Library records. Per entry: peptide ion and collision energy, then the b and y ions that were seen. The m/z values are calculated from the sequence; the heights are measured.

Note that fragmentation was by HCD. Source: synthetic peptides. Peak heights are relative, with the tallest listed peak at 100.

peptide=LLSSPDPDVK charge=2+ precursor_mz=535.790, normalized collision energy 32
147.113	12	y(1)
227.175	46	b(2)
246.181	28	y(2)
314.207	7	b(3)
335.674	8	y(6)++
361.208	1	y(3)
379.190	2	y(7)++
401.239	1	b(4)
458.261	77	y(4)
573.288	3	y(5)
670.341	44	y(6)
710.372	1	b(7)
757.373	17	y(7)
825.399	2	b(8)
844.405	100	y(8)
957.489	12	y(9)

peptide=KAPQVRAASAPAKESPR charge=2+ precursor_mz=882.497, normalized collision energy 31
175.119	18	y(1)
272.172	33	y(2)
297.192	6	b(3)
359.204	100	y(3)
616.341	3	y(5)
638.878	6	b(13)++
670.376	9	y(13)++
680.420	21	b(6)
703.399	12	b(14)++
746.915	18	b(15)++
751.457	6	b(7)
782.931	48	y(15)++
784.431	18	y(7)
795.442	6	b(16)++
818.450	18	y(16)++
855.468	12	y(8)
942.500	9	y(9)
980.564	18	b(10)
1013.537	18	y(10)
1084.575	30	y(11)
1276.748	6	b(13)
1405.791	45	b(14)
1492.823	6	b(15)
1589.876	6	b(16)

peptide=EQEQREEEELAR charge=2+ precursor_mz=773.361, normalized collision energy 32
175.119	60	y(1)
359.240	40	y(3)
488.283	40	y(4)
580.289	100	y(9)++
617.325	20	y(5)
708.839	80	y(11)++
746.368	20	y(6)
875.411	40	y(7)
1058.438	20	b(8)
1187.481	40	b(9)
1371.602	20	b(11)

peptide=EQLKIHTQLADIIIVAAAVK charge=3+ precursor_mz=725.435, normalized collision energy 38
147.113	99	y(1)
246.181	48	y(2)
258.108	71	b(2)
317.218	44	y(3)
371.193	29	b(3)
388.255	51	y(4)
459.293	66	y(5)
489.772	40	b(8)++
546.314	9	b(9)++
558.361	89	y(6)
612.372	13	b(5)
639.346	100	b(11)++
671.445	83	y(7)
695.888	39	b(12)++
749.430	28	b(6)
752.430	31	b(13)++
784.529	76	y(8)
897.613	10	y(9)
978.537	12	b(8)
1012.640	11	y(10)
1083.677	27	y(11)
1277.685	10	b(11)

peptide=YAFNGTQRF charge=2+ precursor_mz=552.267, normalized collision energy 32
166.086	4	y(1)
235.108	62	b(2)
322.187	7	y(2)
361.683	1	y(6)++
382.176	5	b(3)
435.217	3	y(7)++
450.246	12	y(3)
496.219	1	b(4)
551.294	13	y(4)
608.315	66	y(5)
722.358	93	y(6)
869.426	100	y(7)
940.464	38	y(8)

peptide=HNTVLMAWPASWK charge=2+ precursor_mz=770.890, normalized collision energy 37
147.113	23	y(1)
252.109	63	b(2)
333.192	23	y(2)
353.157	16	b(3)
420.224	27	y(3)
452.225	13	b(4)
477.237	1	b(8)++
491.261	8	y(4)
565.309	17	b(5)
588.314	100	y(5)
696.350	10	b(6)
767.387	24	b(7)
774.393	21	y(6)
845.430	8	y(7)
953.466	11	b(8)
976.471	10	y(8)
1089.555	8	y(9)
1403.714	2	y(12)